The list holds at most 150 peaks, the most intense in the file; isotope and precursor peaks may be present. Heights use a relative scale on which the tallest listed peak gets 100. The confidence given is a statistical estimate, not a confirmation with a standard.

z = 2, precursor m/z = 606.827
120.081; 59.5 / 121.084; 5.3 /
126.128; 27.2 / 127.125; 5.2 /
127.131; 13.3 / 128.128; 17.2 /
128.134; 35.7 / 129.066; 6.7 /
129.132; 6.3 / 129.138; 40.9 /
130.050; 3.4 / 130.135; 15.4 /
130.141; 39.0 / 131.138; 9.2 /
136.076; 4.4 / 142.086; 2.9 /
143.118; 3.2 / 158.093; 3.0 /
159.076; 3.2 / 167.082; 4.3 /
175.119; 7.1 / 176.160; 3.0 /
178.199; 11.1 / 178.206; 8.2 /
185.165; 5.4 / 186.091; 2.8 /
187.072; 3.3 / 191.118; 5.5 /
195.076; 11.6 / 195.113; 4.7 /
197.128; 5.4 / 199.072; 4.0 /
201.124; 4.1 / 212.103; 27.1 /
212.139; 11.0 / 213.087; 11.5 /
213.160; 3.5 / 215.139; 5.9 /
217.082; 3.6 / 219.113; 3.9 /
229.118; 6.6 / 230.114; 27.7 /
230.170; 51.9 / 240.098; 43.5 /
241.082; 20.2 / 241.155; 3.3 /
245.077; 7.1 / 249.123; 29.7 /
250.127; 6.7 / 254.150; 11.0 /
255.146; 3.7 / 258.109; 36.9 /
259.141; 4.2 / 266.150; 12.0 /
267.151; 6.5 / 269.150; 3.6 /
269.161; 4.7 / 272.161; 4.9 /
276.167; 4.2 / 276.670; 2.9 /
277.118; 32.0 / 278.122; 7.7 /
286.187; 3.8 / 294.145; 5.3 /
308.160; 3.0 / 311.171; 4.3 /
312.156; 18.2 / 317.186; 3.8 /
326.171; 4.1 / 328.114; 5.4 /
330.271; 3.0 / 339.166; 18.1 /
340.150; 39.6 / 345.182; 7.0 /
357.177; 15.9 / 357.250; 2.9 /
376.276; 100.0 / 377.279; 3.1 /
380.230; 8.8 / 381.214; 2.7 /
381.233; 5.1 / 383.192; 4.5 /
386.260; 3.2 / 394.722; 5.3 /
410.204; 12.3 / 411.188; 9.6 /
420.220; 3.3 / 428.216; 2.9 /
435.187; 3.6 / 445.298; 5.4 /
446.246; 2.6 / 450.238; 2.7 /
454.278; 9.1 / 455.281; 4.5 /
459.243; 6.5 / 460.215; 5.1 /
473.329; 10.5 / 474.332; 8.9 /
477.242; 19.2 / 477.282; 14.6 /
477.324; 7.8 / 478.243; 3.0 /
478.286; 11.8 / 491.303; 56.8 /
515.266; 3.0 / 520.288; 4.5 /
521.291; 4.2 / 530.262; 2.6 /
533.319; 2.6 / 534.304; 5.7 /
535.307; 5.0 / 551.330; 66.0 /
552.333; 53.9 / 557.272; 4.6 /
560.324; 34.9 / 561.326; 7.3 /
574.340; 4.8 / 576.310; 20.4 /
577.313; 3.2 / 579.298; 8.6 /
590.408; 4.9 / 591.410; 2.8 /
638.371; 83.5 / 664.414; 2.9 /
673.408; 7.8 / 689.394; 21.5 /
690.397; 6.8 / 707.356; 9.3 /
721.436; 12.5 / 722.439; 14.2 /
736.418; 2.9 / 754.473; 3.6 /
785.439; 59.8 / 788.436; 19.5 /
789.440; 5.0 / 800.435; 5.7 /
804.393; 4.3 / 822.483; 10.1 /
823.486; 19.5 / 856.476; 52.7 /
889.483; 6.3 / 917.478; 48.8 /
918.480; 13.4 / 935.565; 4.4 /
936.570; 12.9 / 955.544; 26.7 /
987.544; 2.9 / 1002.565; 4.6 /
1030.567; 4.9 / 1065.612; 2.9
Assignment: QEVAFFDK(tmt)
Posterior probability: 0.99
Formula: C54[13C]4H86N11[15N]O16; Matched intensity: 49%; Protein match: ATP-binding cassette sub-family B member 10, mitochondrial (Abcb10, Q9JI39); Protein positions: 223-230; Precursor neutral mass: 1211.639 Da
Peak assignments: {"120.081": "imm. F", "121.084": "imm. F 13C", "126.128": "reporter ion", "127.125": "reporter ion", "127.131": "reporter ion", "128.128": "reporter ion", "128.134": "reporter ion", "129.132": "reporter ion", "129.138": "reporter ion", "130.135": "reporter ion", "130.141": "reporter ion", "131.138": "reporter ion", "191.118": "internal AF-CO", "201.124": "internal EV-CO", "219.113": "internal AF", "229.118": "internal EV", "230.114": "a2", "230.170": "tag ion", "240.098": "b2-H2O", "241.082": "b2-NH3", "258.109": "b2", "339.166": "b3-H2O", "340.150": "b3-NH3", "357.177": "b3", "376.276": "y1", "377.279": "y1 13C", "410.204": "b4-H2O", "411.188": "b4-NH3", "428.216": "b4", "491.303": "y2", "557.272": "b5-H2O", "638.371": "y3", "785.439": "y4", "856.476": "y5", "955.544": "y6"}

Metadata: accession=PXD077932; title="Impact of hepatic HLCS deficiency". Taxonomy: Mus musculus. Experimental condition: run type: fraction series; material: liver; genotype: Hlcs floxed; time: 24 h fasted; tmt mix: eGFP-injected control and iCre-injected Hlcs liver knockout; fraction: 18. Digestion protease: trypsin. The mass spectrometer used was Orbitrap Fusion Lumos, with HCD as the fragmentation method.